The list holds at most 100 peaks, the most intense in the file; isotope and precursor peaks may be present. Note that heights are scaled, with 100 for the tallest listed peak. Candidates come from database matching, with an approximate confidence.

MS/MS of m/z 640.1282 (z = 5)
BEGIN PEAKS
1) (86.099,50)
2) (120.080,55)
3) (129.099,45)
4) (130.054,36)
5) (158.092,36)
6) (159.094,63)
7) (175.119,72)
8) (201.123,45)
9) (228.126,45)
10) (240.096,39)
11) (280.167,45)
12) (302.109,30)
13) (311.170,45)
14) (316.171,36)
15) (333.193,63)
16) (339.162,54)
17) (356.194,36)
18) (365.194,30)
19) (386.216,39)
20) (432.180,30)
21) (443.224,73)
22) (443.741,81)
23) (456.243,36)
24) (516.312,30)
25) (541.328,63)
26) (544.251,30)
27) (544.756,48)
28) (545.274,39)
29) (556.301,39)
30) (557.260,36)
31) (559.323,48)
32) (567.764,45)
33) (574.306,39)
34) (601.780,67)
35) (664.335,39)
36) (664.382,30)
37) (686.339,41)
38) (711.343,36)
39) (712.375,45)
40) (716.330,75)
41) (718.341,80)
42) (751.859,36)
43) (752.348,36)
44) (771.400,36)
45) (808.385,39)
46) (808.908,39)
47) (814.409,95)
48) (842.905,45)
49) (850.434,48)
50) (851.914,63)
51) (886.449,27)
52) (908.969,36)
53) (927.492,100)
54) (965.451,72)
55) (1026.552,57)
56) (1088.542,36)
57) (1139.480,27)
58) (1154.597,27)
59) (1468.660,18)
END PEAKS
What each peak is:
  86.099 L/I immonium
  158.092 y1-17
  175.119 y1
  201.123 int. LS
  280.167 y4(2+)
  356.194 int. VQQ
  386.216 y6(2+)
  443.224 y7(2+)
  456.243 b4
  541.328 y4-18
  544.251 y9(2+)
  559.323 y4
  601.780 y10(2+)
  716.330 y12(2+)
  751.859 y13(2+)
  771.400 y6
  808.385 y14(2+)
  814.409 b7
  842.905 y15-18(2+)
  851.914 y15(2+)
  927.492 b8
  1026.552 b9
  1154.597 b10
Peptide candidates:
1. KPTETQELVQQVLSLATQDSDNPDLRDR - 99%
Formula: C133H222N40O51
Calculated mass: 3195.6008 Da
Error: +1.2 ppm
Share of listed intensity explained: 44%
Cleavages seen: 15 of 27
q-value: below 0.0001
Protein match: AP-1 complex subunit beta-1 (AP1B1, Q10567)
Location: 495-522
Species: Homo sapiens
Neutral mass: 3195.605 Da

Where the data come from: In terms of species, the sample is from Homo sapiens. The sample: material: induced pluripotent stem cells; strain: 32R1-P32. Protease for the digest: trypsin. These spectra were measured on TripleTOF 5600.